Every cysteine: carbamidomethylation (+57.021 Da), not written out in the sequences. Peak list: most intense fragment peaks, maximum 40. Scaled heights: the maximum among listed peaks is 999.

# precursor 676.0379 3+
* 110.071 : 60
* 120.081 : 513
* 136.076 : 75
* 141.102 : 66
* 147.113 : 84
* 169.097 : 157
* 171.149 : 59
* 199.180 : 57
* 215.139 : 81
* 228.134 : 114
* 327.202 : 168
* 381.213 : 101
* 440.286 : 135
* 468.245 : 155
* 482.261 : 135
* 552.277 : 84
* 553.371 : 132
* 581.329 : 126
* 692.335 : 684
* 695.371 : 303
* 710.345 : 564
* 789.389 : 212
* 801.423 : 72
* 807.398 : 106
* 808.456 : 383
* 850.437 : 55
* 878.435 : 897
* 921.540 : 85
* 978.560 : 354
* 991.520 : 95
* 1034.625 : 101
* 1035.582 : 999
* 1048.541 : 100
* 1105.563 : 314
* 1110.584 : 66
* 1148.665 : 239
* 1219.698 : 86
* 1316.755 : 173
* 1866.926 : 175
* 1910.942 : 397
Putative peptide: HSVLDASPALGGLLNLSSFK - high
Mods: none
Molecular formula: C91H148N24O28
Precursor mass error: +1.2 ppm
Share of listed intensity explained: 81%
Bond coverage: 13 of 19
Measured neutral mass: 2025.092 Da
Peaks accounted for: 110.071 -> imm(H); 120.081 -> imm(F); 141.102 -> PA-CO internal; 147.113 -> y1; 169.097 -> PA internal; 228.134 -> LN internal; 381.213 -> y3; 468.245 -> y4; 552.277 -> b5; 581.329 -> y5; 692.335 -> b7-H2O; 695.371 -> y6; 710.345 -> b7; 789.389 -> b8-H2O; 807.398 -> b8; 808.456 -> y7; 850.437 -> a9; 878.435 -> b9; 921.540 -> y8; 978.560 -> y9; 991.520 -> b10; 1035.582 -> y10; 1048.541 -> b11; 1105.563 -> b12; 1148.665 -> y11; 1219.698 -> y12; 1316.755 -> y13

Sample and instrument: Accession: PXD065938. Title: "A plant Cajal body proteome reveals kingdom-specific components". This sample is of Nicotiana benthamiana origin. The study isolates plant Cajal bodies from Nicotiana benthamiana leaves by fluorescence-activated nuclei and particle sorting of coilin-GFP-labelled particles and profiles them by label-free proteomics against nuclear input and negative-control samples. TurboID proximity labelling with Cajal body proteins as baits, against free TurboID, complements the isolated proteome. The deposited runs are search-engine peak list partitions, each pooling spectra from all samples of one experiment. Experimental condition: material: leaf nuclear fractions and isolated Cajal bodies; extract: fluorescence-activated sorted nuclei and particles, crosslink reversed; method: label-free, Orbitrap Exploris 480, top20 HCD; pooled peak list. Proteins were cut into peptides with trypsin. Fragment peaks have been charge-reduced to 1+ wherever their charge could be determined.